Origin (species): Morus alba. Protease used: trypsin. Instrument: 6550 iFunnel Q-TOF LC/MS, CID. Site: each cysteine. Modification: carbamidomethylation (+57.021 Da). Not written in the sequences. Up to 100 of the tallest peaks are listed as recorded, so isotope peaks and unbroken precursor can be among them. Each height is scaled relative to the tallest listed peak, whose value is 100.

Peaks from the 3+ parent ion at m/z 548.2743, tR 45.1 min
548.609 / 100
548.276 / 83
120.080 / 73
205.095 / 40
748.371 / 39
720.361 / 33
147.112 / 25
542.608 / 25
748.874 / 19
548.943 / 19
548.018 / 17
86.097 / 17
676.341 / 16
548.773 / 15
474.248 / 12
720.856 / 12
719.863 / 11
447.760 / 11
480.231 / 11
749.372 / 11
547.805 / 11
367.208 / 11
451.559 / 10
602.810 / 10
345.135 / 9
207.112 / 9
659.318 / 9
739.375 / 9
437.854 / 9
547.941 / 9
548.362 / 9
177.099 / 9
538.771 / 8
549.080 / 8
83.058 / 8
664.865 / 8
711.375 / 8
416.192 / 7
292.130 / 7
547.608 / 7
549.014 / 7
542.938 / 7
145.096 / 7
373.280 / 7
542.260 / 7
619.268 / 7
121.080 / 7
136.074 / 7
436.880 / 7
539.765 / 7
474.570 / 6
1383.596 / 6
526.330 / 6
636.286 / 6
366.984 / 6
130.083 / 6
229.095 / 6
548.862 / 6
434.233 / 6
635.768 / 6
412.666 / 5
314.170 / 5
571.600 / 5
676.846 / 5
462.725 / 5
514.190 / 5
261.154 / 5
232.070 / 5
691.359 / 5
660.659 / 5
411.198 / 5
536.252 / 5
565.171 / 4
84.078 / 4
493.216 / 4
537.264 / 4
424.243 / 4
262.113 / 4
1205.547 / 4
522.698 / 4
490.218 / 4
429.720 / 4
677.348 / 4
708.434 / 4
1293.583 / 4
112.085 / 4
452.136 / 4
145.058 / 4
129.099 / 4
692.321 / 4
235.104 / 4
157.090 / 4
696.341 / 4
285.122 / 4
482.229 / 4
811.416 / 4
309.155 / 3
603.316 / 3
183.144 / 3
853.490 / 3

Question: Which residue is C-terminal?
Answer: K, that is, lysine.

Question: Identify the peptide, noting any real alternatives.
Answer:
1) FGSFQESSREDLIK (almost certain)

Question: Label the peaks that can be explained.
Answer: imm(L/I) (86.097) | imm(F) (120.080) | y1 (147.112) | a2 (177.099) | b2 (205.095) | b3 (292.130) | y3 (373.280) | y9^2 (538.771) | parent-H2O^3 (542.260) | parent-NH3^3 (542.608) | parent-NH3^3 iso1 (542.938) | y10^2 (602.810) | y10^2 iso1 (603.316) | b11^2 (635.768) | y11^2 (676.341) | y11^2 iso1 (676.846) | y11^2 iso2 (677.348) | b12^2 (692.321) | y12^2 (719.863) | y13-H2O^2 (739.375) | y13^2 (748.371) | y13^2 iso1 (748.874) | y13^2 iso2 (749.372) | b12 (1383.596)